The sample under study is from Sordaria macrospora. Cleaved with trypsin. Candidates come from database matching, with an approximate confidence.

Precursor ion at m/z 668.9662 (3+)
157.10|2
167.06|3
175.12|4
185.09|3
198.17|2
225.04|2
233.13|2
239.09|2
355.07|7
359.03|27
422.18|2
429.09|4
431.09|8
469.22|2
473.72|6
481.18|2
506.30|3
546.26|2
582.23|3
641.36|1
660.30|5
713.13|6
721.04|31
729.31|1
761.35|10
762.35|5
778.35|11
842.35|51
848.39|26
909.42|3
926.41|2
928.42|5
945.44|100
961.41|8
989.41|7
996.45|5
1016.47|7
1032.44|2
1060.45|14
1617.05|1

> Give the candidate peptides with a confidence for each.
M[Oxidation]IAHSGNDFAPSTNQNER
Conf.: 99%

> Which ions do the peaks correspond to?
945.44 → y8
842.35 → b8
848.39 → y7
1060.45 → b10
778.35 → b8-CH4SO
761.35 → y6
1016.47 → y9
989.41 → b9
928.42 → y8-NH3
996.45 → b10-CH4SO
660.30 → y5
175.12 → y1
185.09 → int. PS
546.26 → y4
233.13 → a2
157.10 → int. PS-CO
469.22 → b4